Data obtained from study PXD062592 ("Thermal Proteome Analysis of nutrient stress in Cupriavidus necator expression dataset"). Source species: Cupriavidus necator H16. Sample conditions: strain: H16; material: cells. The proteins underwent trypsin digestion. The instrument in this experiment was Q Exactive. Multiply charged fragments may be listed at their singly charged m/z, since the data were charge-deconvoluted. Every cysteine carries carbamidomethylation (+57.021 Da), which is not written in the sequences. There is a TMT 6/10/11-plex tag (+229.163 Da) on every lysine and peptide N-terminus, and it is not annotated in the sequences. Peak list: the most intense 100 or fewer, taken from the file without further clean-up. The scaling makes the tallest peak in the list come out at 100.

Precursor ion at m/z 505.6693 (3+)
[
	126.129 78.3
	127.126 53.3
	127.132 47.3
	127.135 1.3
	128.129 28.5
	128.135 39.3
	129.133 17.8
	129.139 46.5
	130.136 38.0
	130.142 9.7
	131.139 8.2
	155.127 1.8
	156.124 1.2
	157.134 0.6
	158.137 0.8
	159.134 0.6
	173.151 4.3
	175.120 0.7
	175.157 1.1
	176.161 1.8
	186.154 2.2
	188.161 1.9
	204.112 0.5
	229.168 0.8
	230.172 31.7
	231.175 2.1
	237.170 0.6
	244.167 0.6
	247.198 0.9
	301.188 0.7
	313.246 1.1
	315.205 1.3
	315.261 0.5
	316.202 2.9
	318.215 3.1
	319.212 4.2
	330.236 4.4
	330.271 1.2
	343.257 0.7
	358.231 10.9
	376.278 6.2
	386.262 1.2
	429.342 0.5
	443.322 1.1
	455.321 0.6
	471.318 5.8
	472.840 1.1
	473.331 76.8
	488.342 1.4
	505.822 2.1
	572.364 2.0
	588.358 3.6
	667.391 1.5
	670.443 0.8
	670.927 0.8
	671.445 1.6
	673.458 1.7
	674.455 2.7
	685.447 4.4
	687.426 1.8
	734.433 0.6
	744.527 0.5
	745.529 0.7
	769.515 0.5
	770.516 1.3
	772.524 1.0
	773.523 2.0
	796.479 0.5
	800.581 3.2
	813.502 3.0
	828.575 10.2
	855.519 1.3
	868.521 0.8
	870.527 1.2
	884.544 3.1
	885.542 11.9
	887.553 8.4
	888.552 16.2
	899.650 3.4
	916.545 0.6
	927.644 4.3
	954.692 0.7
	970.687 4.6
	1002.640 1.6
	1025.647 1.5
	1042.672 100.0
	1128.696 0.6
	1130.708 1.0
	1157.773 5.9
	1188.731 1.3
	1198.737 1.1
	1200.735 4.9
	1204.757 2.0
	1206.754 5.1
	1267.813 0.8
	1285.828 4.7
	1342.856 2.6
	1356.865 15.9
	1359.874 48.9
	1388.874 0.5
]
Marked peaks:
mz,ion
126.129,reporter ion
127.126,reporter ion
127.132,reporter ion
127.135,reporter ion
128.129,reporter ion
128.135,reporter ion
129.133,reporter ion
129.139,reporter ion
130.136,reporter ion
130.142,reporter ion
131.139,reporter ion
230.172,cleaved tag
231.175,cleaved tag isotope
237.170,y2^2
330.236,a1
358.231,b1
376.278,y1
443.322,a2
455.321,b4-H2O^2
471.318,b2
473.331,y2
572.364,internal KVD
588.358,y3
685.447,internal LKVD
687.426,y4
800.581,a3
828.575,b3
899.650,a4
927.644,b4
1025.647,b5-NH3
1042.672,b5
1157.773,y6
Interpretation: QLKVDPK
Confidence: confident, 99%
Modifications: only the fixed ones
Calculated monoisotopic mass: 1513.9800 Da
Bonds covered: 6 of 6
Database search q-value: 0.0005
Source protein: OmpA family protein (H16_A0788, Q0KDI6)